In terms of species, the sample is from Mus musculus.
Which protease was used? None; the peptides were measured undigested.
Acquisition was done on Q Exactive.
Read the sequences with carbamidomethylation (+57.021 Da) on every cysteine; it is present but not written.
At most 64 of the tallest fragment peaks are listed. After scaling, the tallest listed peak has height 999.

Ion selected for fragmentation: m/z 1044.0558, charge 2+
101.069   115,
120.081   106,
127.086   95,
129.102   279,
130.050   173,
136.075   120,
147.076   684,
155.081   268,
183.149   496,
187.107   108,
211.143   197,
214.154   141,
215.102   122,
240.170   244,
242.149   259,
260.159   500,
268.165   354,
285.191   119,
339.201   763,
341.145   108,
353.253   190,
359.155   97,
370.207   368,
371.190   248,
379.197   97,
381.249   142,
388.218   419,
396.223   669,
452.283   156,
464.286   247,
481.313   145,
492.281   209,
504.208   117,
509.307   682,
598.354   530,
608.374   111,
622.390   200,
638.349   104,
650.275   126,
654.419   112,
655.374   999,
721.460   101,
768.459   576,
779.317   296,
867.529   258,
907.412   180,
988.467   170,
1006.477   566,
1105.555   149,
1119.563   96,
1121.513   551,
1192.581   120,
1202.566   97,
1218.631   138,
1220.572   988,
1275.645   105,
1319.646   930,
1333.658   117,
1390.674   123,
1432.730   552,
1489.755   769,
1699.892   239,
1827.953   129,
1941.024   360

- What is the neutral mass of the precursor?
  2086.097 Da, calculated as (m/z − 1.00728) × 2.

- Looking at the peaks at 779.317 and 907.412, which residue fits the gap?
  The distance between the peaks is 128.095, which fits the residue mass of lysine (K), 128.095.

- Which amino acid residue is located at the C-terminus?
  Glutamine, symbol Q.

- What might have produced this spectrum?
  DVGSYQEKVDVVLGPIQLQ [0.99]

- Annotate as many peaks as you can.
  y1 +Q: 147.076
y2 +L: 260.159
y3 +Q: 388.218
y5 +PI: 598.354
y6 +G: 655.374
y7 +L: 768.459
y8 +V: 867.529
b2 +DV: 215.102
b4 +GS: 359.155
b6 +YQ: 650.275
b7 +E: 779.317
b8 +K: 907.412
b9 +V: 1006.477
b10 +D: 1121.513
b11 +V: 1220.572
b12 +V: 1319.646
b13 +L: 1432.730
b14 +G: 1489.755
b16 +PI: 1699.892
b17 +Q: 1827.953
b18 +L: 1941.024
y1-NH3: 130.050
y2-H2O: 242.149
y3-H2O: 370.207
y3-NH3: 371.190
y6-NH3: 638.349
b4-H2O: 341.145
b5-H2O: 504.208
b9-H2O: 988.467
b11-H2O: 1202.566
a2: 187.107
a11: 1192.581
internal-GP-CO: 127.086
internal-GP: 155.081
internal-PI-CO: 183.149
internal-PI: 211.143
internal-LGP: 268.165
internal-PIQ: 339.201
internal-LGPI: 381.249
internal-GPIQ: 396.223
internal-PIQL: 452.283
Q immonium: 101.069
Y immonium: 136.075

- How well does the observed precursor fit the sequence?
  A theoretical m/z of 1044.0546 puts the error at +1.2 ppm.

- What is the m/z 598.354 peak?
  The annotation at m/z 598.354 is y5, which stands for the last 5 residues (PIQLQ), charge 1+.

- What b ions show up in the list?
  b2, b4, b6, b7, b8, b9, b10, b11, b12, b13, b14, b16, b17 and b18.